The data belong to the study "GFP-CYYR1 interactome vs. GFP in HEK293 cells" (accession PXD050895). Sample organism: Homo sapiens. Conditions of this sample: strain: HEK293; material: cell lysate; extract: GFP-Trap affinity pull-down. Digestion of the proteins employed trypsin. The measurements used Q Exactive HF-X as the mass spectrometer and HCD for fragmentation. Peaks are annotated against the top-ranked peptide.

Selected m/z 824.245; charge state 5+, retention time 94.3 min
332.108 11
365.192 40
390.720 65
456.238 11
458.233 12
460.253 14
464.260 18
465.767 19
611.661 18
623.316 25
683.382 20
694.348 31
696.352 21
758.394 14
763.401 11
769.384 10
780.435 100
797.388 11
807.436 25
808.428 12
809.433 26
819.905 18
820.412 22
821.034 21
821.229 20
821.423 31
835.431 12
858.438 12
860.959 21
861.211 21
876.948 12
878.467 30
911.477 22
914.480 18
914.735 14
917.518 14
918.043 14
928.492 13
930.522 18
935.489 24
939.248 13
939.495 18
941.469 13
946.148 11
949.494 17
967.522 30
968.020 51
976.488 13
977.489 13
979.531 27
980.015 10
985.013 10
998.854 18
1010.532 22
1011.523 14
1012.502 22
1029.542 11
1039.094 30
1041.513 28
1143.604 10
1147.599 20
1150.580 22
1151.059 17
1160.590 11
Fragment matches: 780.435 is y7, 390.720 is y7++, 365.192 is b3, 979.531 is b17++, 911.477 is y8, 1010.532 is y9, 683.382 is y6, 611.661 is y16+++, 998.854 is b26+++, 464.260 is b4, 928.492 is b24+++, 458.233 is y4, 456.238 is y8++, 763.401 is y7-NH3
Candidate peptides:
1. NHLVTLPEAIHFLTEIEVLDVRENPNLVMPPKPADR (high)
Molecular formula: C185H298N50O54S | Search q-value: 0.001 | From protein: Protein flightless-1 homolog (FLII, Q13045) | Location: 350-385